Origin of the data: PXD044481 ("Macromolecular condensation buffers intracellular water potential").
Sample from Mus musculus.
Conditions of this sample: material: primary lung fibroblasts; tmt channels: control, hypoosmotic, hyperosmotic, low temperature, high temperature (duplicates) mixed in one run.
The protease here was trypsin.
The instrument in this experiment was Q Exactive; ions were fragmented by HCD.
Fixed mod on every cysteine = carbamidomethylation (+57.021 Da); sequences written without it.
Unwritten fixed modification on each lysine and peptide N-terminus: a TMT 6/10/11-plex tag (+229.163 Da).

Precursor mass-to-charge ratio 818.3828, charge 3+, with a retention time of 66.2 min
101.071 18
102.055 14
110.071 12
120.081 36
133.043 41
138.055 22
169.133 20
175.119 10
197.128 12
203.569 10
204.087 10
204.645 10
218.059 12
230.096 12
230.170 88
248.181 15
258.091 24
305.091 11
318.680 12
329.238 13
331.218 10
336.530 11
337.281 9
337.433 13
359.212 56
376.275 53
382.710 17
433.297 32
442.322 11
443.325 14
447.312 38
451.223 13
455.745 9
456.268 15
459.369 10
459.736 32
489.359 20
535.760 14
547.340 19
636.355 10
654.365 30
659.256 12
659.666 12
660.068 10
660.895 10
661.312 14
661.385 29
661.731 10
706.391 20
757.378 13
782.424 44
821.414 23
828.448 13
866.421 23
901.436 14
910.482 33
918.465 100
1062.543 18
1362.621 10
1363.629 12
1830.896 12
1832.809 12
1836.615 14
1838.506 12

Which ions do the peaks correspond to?
376.275 -> y1 | 433.297 -> y2 | 547.340 -> y3 | 661.385 -> y4 | 821.414 -> y5 | 918.465 -> y6 | 459.736 -> y6++ | 359.212 -> b1 | 456.268 -> b2 | 654.365 -> b4 | 782.424 -> b5 | 910.482 -> b6 | 901.436 -> y6-NH3 | 451.223 -> y6-NH3++ | 636.355 -> b4-H2O | 331.218 -> a1 | 218.059 -> int(CG) | 230.096 -> int(PC-CO) | 258.091 -> int(PC) | 305.091 -> int(CGS) | 101.071 -> Q immonium | 102.055 -> E immonium | 120.081 -> F immonium | 133.043 -> C(cam) immonium | 230.170 -> tag ion

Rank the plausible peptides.
EPPTQQCGSSSFPCNNGK, high, 90%

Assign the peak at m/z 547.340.
Ion y3 is the peak at m/z 547.340: the last 3 residues (NGK), charge 1+.

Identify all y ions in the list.
y1, y2, y3, y4, y5 and y6.